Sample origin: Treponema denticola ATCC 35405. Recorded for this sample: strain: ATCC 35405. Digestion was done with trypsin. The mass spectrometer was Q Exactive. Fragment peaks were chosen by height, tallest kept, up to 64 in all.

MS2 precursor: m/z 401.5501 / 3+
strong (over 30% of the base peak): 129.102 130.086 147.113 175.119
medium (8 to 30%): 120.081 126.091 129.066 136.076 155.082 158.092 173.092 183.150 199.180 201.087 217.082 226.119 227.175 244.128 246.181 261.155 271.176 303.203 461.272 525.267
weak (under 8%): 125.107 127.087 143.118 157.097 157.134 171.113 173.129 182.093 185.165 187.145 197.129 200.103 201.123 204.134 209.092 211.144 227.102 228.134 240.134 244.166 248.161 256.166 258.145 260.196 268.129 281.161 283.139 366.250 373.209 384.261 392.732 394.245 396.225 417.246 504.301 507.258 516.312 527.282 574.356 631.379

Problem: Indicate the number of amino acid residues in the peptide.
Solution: The peptide has 12 residues.

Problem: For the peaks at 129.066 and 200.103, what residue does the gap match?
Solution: Gap 71.037: alanine (A), residue mass 71.037.

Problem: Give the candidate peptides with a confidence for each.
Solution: GAAEGDKLSLNK
Conf.: very strong
Other candidates: nothing close

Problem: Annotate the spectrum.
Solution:
- 129.07: b2
- 129.10: y1-H2O
- 130.09: y1-NH3
- 147.11: y1
- 182.09: b3-H2O
- 200.10: b3
- 244.13: y2-NH3
- 261.16: y2
- 461.27: y4
- 574.36: y5

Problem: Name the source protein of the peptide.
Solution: Glucose-6-phosphate isomerase (pgi, Q73K18), residues 297 to 308.

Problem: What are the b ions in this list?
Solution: b2 and b3.

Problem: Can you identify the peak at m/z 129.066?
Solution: The peak at m/z 129.066 is assigned to b2, which represents the first 2 residues (GA), charge 1+.

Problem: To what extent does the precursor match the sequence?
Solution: The computed m/z is 401.5507; the error is therefore -1.5 ppm.